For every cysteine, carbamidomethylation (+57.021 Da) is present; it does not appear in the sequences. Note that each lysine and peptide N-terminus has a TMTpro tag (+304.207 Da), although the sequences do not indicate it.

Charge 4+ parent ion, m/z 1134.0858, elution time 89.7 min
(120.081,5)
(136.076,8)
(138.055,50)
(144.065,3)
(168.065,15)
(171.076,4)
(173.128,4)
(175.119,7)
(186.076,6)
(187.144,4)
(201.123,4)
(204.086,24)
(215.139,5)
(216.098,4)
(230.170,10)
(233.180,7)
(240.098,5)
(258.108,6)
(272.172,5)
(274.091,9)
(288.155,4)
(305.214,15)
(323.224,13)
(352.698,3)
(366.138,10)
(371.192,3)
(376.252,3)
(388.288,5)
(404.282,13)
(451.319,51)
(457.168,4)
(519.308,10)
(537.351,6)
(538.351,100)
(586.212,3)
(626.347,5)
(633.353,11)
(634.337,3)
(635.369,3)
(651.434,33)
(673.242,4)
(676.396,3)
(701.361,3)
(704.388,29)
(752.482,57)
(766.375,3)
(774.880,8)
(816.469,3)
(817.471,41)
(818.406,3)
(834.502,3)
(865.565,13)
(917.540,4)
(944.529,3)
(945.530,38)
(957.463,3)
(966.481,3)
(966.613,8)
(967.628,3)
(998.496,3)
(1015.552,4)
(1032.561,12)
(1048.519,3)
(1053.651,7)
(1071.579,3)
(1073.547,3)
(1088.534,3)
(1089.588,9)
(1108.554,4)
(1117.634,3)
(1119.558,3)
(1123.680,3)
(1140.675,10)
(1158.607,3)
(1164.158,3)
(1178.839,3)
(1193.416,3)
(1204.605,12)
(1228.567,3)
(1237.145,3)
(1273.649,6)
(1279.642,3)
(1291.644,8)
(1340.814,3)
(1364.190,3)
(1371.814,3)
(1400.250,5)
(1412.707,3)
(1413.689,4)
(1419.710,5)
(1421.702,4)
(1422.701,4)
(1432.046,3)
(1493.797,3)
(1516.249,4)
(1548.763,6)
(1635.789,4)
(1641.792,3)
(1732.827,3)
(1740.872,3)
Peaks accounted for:
451.319 → y1 +K
538.351 → y2 +S
651.434 → y3 +L
752.482 → y4 +T
865.565 → y5 +L
966.613 → y6 +T
1053.651 → y7 +S
1140.675 → y8 +S
1400.250 → y20 2+
404.282 → b1 +V
519.308 → b2 +D
633.353 → b3 +N
704.388 → b4 +A
817.471 → b5 +L
945.530 → b6 +Q
1032.561 → b7 +S
1089.588 → b8 +G
1204.605 → b9 +N(deam)
1291.644 → b10 +S
1419.710 → b11 +Q
1635.789 → b13 +ES
1364.190 → b20 2+
1421.702 → b21 2+ +D
1071.579 → b8-H2O
676.396 → a4
917.540 → a6
173.128 → internal VT-CO
187.144 → internal TL-CO
201.123 → internal VT
215.139 → internal TL
216.098 → internal QS
240.098 → internal QE-H2O
258.108 → internal QE
288.155 → internal SVT
635.369 → internal DSK
136.076 → immonium Y
305.214 → whole tag
Peptide call: VDNALQSGN(deam)SQESVTEQDSKDSTYSLSSTLTLSK
Estimated confidence: high
Competing matches: none in contention
Modifications: deamidation on N9
Formula: C172[13C]21H317N43[15N]6O74
Share of listed intensity explained: 62%
Backbone bonds with an ion: 23 of 33

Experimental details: The biological material was derived from Homo sapiens. Cleavage enzyme: trypsin. Tandem mass spectra were obtained on Orbitrap Exploris 480 by means of HCD fragmentation.